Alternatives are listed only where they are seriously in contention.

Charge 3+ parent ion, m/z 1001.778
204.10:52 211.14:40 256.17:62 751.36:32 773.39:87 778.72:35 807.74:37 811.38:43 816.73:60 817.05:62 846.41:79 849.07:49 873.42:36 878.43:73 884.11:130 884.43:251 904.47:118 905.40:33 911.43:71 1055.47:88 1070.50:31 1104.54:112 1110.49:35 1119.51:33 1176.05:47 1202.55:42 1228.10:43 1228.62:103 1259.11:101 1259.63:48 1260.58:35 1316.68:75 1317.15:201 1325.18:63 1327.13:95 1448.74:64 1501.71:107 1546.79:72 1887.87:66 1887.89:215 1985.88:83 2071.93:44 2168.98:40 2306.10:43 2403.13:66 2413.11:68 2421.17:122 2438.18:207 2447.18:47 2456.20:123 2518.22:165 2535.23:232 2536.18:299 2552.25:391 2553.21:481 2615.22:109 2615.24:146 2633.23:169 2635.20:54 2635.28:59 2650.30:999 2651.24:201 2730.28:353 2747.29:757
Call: DSGSDTASAIIPSTTPSVDSDDES[Phospho]VVKDK (confidence 0.45); or DSGSDTASAIIPSTT[Phospho]PSVDSDDESVVKDK (confidence 0.05)
Fragment ions, assuming the first: 751.36 = y14-H3PO4^2, 884.43 = y7, 905.40 = b10, 1202.55 = b13, 1501.71 = b16, 1887.89 = y18-H3PO4, 1985.88 = y18

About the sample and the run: Source organism: Homo sapiens. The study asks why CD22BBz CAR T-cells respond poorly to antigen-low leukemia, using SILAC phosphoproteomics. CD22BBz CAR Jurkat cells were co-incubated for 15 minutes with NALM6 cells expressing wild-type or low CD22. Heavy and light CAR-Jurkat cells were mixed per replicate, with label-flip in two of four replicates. The proteins were cleaved with trypsin. Note that the instrument was Q Exactive HF-X. Fragment peaks have been charge-reduced to 1+ wherever their charge could be determined.